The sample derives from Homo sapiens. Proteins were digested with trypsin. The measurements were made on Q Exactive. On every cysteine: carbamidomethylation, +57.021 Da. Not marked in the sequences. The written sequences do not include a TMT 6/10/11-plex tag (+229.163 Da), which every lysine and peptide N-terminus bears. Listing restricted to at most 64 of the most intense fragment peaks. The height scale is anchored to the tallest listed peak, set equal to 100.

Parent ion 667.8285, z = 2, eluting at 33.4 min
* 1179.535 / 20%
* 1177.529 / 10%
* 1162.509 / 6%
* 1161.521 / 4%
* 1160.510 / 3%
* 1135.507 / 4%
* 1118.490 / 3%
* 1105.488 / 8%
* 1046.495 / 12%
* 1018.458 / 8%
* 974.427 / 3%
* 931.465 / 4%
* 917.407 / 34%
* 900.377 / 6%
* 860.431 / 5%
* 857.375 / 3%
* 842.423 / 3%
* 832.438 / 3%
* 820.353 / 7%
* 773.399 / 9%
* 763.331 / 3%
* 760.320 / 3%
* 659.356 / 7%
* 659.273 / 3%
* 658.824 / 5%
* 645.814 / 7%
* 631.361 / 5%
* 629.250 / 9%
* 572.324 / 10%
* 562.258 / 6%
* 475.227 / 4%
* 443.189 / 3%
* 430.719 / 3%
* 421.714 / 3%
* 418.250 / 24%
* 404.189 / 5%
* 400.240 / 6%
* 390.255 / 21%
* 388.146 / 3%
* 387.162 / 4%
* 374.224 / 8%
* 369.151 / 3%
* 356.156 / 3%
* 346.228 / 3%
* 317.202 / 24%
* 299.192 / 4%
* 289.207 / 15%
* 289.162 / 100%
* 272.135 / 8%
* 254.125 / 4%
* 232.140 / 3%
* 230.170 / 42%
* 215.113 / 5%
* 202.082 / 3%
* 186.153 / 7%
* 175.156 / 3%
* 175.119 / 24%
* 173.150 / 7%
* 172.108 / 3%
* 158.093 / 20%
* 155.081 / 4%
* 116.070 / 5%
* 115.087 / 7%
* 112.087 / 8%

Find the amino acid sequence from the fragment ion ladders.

Precursor m/z = 667.8285, charge = 2+, neutral mass = 1333.642 Da.

In the y series, reading runs from the C-terminus and begins at water plus a proton (19.018):
y1 175.119: +156.101 = R
y2 232.140: +57.021 = G
y3 289.162: +57.022 = G
y4 404.189: +115.027 = D
y5 475.227: +71.038 = A
y6 562.258: +87.031 = S
y8 763.331: +201.073 = a gap consistent with N + S
y9 820.353: +57.022 = G
y10 917.407: +97.054 = P
y11 1018.458: +101.051 = T
How far from the last y ion to MH+? 316.19 = S with the terminal +229.16

Series: b; read from: N-terminus; start: a proton (1.007):
b1 317.202: +316.195 = S with the terminal +229.16
b2 418.250: +101.048 = T
b4 572.324: +154.074 = a gap consistent with G + P
b5 659.356: +87.032 = S
b6 773.399: +114.043 = N
b7 860.431: +87.032 = S
b8 931.465: +71.034 = A
b9 1046.495: +115.030 = D
The gap from the last b ion to the whole peptide (MH+, less water) is 270.14, which corresponds to a gap consistent with N + R

The matching peptide is STPGSNSADGGR; 1333.643 Da is its calculated mass.

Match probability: 99%
Fragment assignments: 112.087 [R-NH3 immonium]; 155.081 [int PG]; 158.093 [y1-NH3]; 175.119 [y1]; 202.082 [int SN]; 215.113 [y2-NH3]; 230.170 [intact tag]; 232.140 [y2]; 272.135 [y3-NH3]; 289.162 [y3]; 289.207 [a1]; 317.202 [b1]; 356.156 [int PGSN]; 387.162 [y4-NH3]; 388.146 [int NSAD]; 390.255 [a2]; 400.240 [b2-H2O]; 404.189 [y4]; 418.250 [b2]; 443.189 [int PGSNS]; 475.227 [y5]; 562.258 [y6]; 572.324 [b4]; 631.361 [a5]; 658.824 [precursor-H2O(2+)]; 659.273 [y7-NH3]; 659.356 [b5]; 763.331 [y8]; 773.399 [b6]; 820.353 [y9]; 832.438 [a7]; 842.423 [b7-H2O]; 860.431 [b7]; 900.377 [y10-NH3]; 917.407 [y10]; 931.465 [b8]; 1018.458 [y11]; 1046.495 [b9]